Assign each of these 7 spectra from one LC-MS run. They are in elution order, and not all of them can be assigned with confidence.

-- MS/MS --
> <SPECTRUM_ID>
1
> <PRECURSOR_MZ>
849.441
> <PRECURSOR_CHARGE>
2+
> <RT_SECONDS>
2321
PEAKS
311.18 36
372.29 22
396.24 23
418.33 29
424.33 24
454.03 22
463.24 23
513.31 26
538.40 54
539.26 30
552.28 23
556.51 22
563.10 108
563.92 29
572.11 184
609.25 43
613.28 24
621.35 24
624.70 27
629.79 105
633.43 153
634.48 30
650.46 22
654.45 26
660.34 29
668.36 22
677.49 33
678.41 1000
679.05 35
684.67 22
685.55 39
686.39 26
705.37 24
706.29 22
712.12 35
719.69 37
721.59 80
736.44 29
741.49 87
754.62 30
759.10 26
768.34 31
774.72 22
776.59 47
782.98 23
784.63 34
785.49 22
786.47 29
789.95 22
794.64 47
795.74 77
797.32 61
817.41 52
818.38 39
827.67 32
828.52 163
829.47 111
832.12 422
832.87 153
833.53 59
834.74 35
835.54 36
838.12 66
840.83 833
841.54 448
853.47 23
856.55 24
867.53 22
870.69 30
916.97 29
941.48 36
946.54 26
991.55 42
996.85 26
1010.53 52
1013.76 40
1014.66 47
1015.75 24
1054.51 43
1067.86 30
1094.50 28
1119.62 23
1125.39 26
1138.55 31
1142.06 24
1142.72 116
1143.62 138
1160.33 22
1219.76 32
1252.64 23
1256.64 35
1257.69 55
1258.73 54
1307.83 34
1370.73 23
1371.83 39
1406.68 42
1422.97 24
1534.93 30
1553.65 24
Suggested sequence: QQALN[Deamidated]EGKPENIVEK
Probability correct: 0.98
Chemical formula: C72H120N20O27
Order not shown by the fragments: G7-K8, P9-K15
Labelled peaks:
precursor-H2O^2	840.83
y10^2	572.11
y7	828.52
y10	1142.72
y7 iso1	829.47
y10-H2O^2	563.10
y11^2	629.79
y13^2	721.59
y11	1257.69
b5-H2O	538.40
y11 iso1	1258.73
y9	1013.76
b3-NH3	311.18
b4-NH3	424.33
y12	1370.73
b8-NH3	853.47
b6-NH3	668.36

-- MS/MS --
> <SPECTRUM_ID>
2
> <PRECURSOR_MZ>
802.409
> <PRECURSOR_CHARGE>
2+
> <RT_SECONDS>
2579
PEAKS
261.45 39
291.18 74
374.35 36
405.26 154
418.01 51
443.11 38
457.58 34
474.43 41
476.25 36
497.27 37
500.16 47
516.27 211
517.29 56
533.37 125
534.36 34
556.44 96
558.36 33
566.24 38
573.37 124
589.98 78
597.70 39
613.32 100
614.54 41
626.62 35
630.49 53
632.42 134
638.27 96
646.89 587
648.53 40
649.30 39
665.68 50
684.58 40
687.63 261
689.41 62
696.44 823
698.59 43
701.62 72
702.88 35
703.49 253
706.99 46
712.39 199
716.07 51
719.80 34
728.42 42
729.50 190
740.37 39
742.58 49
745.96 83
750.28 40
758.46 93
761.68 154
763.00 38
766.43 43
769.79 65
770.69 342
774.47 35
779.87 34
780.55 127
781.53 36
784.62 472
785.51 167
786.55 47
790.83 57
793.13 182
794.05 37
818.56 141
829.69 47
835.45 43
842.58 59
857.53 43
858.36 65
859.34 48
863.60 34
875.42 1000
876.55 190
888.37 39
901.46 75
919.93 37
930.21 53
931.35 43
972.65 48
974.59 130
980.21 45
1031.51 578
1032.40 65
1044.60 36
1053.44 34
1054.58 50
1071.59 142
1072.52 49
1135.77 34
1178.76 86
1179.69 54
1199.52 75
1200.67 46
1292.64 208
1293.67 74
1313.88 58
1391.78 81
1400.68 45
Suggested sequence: none found

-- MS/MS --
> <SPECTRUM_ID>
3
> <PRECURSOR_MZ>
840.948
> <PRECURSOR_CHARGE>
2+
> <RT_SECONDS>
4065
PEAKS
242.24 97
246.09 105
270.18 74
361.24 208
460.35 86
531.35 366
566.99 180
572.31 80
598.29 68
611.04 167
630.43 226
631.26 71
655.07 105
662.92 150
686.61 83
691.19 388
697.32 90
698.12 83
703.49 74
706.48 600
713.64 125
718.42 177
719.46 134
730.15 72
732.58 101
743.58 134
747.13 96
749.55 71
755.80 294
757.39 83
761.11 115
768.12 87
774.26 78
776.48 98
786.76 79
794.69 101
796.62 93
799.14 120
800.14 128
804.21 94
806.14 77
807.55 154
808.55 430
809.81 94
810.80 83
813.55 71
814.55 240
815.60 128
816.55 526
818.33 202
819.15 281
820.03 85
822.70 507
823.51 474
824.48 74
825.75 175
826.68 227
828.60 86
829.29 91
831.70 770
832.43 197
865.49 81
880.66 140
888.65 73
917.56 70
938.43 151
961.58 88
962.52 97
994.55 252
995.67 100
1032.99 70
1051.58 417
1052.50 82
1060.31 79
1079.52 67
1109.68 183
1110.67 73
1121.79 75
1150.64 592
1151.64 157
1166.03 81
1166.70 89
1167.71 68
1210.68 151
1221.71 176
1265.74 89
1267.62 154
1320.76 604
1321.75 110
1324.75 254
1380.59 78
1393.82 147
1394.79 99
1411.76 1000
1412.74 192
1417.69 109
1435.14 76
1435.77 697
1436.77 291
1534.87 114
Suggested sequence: [Carbamidomethyl]-IVSGGTDNHLVAVDVK
Probability correct: 0.85
Close rivals: something else (0.15)
Chemical formula: C72H121N21O25
Order not shown by the fragments: I1-V2
Labelled peaks:
y14	1411.76
precursor-H2O^2	831.70
b14	1435.77
b13	1320.76
y14^2	706.48
b11	1150.64
b10	1051.58
y5	531.35
b14 iso1	1436.77
y13	1324.75
y9	994.55
y6	630.43
y3	361.24
y14 iso1	1412.74
y10	1109.68
b12	1221.71
b11 iso1	1151.64
y12	1267.62
b9	938.43
y11	1210.68
y13^2	662.92
y8	880.66
y7	743.58
b15	1534.87
b13 iso1	1321.75
b14-H2O	1417.69
y2	246.09
y9 iso1	995.67
a2	242.24
b15^2	768.12
y4	460.35
b10 iso1	1052.50
b6	572.31
b2	270.18
y10 iso1	1110.67
y6 iso1	631.26

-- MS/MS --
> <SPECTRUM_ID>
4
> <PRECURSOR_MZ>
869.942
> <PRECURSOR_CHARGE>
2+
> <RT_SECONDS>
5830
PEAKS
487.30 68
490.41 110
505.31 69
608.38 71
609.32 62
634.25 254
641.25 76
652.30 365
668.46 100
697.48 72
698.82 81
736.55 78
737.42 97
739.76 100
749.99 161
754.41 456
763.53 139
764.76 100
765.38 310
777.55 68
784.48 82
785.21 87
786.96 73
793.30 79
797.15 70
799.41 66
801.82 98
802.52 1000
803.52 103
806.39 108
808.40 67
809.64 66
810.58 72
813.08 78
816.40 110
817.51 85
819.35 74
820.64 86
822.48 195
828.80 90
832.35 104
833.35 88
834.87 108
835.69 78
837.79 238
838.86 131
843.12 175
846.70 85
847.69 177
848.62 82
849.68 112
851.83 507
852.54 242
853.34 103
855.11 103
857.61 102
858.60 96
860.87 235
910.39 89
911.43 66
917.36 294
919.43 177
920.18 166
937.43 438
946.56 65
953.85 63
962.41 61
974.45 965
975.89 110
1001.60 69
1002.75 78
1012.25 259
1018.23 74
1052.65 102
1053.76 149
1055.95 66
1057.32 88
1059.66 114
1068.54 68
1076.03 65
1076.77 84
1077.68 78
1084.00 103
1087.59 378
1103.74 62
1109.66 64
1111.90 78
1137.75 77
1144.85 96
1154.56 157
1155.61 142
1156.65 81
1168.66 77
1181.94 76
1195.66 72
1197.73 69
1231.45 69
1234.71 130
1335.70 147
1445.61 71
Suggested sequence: [Delta:H(2)C(2)]-ITYTM[Oxidation]IGDPSQTITR
Probability correct: 0.80
Close rivals: something else (0.20)
Labelled peaks:
y7	802.52
y9	974.45
b8	937.43
y10	1087.59
b5	652.30
b6	765.38
y8	917.36
b5-H2O	634.25
precursor-H2O^2	860.87
b7	822.48
b8-H2O	919.43
y13^2	749.99
y12	1335.70
y11	1234.71
y4	490.41
y7 iso1	803.52
y12^2	668.46
a6	737.42
y7-H2O	784.48
b13-H2O	1445.61
b4	505.31
b4-H2O	487.30

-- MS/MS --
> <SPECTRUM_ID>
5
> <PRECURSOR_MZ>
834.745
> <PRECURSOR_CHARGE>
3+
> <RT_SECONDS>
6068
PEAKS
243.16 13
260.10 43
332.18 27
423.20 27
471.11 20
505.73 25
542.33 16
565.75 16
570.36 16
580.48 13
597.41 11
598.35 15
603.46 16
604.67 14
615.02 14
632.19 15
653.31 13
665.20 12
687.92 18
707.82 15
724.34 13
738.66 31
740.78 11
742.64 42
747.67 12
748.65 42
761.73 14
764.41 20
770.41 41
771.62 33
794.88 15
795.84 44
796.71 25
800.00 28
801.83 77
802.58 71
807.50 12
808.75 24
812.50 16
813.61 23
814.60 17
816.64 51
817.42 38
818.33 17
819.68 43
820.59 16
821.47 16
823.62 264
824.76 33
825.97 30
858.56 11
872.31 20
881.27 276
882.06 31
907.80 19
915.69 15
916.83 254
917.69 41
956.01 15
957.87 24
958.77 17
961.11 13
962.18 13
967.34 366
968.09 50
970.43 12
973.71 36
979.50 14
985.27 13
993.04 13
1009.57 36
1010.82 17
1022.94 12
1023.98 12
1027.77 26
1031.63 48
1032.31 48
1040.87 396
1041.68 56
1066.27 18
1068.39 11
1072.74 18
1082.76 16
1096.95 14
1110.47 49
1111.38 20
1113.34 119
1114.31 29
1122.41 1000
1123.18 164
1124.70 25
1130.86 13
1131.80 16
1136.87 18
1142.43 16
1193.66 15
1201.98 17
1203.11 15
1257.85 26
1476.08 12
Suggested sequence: VC[Carbamidomethyl]YFTAN[Deamidated]GITHIDYKDTELLK
Probability correct: 0.95
Chemical formula: C113H172N26O36S
Order not shown by the fragments: C2-Y3, G8-I12, Y14-K21
Labelled peaks:
y19^2 or b19^2	1122.41
y18^2	1040.87
y17^2	967.34
y15^2	881.27
y14^2	823.62
y16^2	916.83
y19-H2O^2 or b19-H2O^2	1113.34
y20^3	801.83
b10-H2O	1110.47
y18-H2O^2	1031.63
y8	1009.57
b3	423.20
y9	1124.70
b10-H2O iso1	1111.38

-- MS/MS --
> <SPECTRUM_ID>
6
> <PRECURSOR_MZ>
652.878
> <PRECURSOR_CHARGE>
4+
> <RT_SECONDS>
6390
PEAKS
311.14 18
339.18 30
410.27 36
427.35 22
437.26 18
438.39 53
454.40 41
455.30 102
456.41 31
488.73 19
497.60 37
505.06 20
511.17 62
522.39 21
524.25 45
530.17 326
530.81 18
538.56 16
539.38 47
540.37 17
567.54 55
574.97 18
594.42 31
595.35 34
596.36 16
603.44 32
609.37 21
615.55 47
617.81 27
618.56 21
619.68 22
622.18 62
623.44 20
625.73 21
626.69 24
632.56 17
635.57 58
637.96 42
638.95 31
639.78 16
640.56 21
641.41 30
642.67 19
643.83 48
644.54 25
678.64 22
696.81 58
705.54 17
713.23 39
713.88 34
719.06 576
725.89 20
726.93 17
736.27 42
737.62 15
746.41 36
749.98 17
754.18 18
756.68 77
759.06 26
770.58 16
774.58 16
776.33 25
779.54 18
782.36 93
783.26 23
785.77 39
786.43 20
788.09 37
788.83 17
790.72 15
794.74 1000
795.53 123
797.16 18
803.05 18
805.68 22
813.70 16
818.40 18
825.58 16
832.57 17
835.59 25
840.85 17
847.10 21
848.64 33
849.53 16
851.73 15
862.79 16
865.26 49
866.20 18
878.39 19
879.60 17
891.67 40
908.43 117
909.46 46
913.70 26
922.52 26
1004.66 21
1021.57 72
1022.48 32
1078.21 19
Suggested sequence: VGNALPLQN[Deamidated]IPVGTVVHNIELKPGK
Probability correct: 0.65
Close rivals: something else (0.35)
Labelled peaks:
y15^2	794.74
y20^3	719.06
y15^3	530.17
b9 or y17^2	908.43
b5	455.30
b10	1021.57
b10 iso1	1022.48
b5 iso1	456.41

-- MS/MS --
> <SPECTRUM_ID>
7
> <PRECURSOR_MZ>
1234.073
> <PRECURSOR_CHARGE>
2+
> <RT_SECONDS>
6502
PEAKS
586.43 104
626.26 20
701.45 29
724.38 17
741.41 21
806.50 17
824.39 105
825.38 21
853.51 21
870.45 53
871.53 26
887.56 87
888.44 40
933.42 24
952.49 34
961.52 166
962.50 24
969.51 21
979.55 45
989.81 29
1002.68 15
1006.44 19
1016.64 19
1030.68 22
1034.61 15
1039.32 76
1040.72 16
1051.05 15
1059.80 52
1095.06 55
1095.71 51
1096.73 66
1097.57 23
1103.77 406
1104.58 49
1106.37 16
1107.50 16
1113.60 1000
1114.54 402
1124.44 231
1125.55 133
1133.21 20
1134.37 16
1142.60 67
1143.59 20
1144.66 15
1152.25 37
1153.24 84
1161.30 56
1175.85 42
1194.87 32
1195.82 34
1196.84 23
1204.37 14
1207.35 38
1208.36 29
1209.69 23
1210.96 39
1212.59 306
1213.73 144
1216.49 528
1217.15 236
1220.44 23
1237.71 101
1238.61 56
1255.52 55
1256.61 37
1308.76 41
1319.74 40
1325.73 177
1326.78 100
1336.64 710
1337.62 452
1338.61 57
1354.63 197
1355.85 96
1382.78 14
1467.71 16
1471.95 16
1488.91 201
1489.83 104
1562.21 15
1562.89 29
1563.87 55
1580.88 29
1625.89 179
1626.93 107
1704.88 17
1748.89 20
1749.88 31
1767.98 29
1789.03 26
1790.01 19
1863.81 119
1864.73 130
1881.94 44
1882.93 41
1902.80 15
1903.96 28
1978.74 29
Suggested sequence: W[Oxidation]FNTNYHYIVPEWDNVEPK
Probability correct: 0.90
Chemical formula: C117H155N27O33
Order not shown by the fragments: W1-F2, N3-N5, P11-E12, N15-K19
Labelled peaks:
y9	1113.60
b10-H2O	1336.64
b10-H2O iso1	1337.62
b17-H2O^2	1103.77
y9 iso1	1114.54
y10	1212.59
b8-H2O	1124.44
y12	1488.91
b10	1354.63
y13	1625.89
y11	1325.73
b7-H2O	961.52
y10 iso1	1213.73
b14-H2O iso1	1864.73
b14-H2O	1863.81
y13 iso1	1626.93
b6-H2O	824.39
y5	586.43
y12 iso1	1489.83
b9-H2O	1237.71
y11 iso1	1326.78
y7	887.56
b8	1142.60
b12-NH3	1563.87
b9	1255.52
y7-NH3	870.45
y17^2	1059.80
y9-H2O	1095.71
b7	979.55
b14	1881.94
b14 iso1	1882.93
y11-NH3	1308.76
y7 iso1	888.44
b9 iso1	1256.61
b13-NH3	1749.88
y6	701.45
b12-H2O	1562.89
b12	1580.88
y7-NH3 iso1	871.53
y14	1789.03
b8 iso1	1143.59
b13-H2O	1748.89
y14 iso1	1790.01

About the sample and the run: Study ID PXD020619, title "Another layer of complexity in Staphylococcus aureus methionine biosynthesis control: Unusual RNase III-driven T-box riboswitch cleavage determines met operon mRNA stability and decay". Species sampled: Staphylococcus aureus subsp. aureus str. Newman. Experimental condition: strain: Newman; material: cells; medium: chemically defined medium without methionine; treatment: methionine addition after methionine deprivation; dose: 10 mM methionine; time: 60 min after methionine addition; method: Orbitrap Elite, label-free. The proteins underwent trypsin digestion. How were the ions fragmented? By CID. Low-resolution MS/MS; allow 0.5 m/z on fragment masses.